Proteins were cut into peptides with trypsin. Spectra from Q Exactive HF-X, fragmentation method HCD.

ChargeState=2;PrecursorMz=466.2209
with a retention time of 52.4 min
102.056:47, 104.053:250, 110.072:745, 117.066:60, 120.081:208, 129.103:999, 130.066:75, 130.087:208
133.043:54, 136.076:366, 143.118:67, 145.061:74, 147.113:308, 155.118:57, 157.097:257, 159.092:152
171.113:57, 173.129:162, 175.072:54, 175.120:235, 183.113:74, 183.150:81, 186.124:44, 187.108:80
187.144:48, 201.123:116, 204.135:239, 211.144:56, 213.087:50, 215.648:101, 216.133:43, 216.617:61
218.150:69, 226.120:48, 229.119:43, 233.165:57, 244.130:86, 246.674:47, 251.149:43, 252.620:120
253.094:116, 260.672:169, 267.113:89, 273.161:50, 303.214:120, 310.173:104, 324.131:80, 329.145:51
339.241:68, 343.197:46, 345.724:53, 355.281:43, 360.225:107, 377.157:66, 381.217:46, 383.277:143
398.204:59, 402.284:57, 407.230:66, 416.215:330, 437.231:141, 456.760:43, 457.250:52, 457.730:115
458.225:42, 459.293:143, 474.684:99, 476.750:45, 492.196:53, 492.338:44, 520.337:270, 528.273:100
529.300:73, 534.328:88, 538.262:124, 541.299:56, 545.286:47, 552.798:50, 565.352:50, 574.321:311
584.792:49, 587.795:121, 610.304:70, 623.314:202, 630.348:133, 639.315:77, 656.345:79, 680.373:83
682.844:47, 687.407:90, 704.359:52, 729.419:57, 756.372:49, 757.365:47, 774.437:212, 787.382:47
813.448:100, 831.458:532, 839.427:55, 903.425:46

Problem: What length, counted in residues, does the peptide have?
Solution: The peptide has 8 residues.

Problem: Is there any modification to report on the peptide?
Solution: No, none to report.

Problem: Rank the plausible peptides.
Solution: SGMQAFYK (confidence 99%)

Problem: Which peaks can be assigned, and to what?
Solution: {"y1": 147.113, "y2": 310.173, "y3": 457.250, "y4": 528.273, "y5": 656.345, "y6": 787.382, "b2": 145.061, "y1-H2O": 129.103, "y1-NH3": 130.087, "y5-NH3": 639.315, "a2": 117.066, "Imm-M": 104.053, "Imm-F": 120.081, "Imm-Y": 136.076}
Looks chimeric with: VGSLDVNVK/2 at m/z 465.77, with b2 157.097, b3 244.130, y3 360.225, y4 459.293, y5 574.321, y6 687.407, y7 774.437, y8 831.458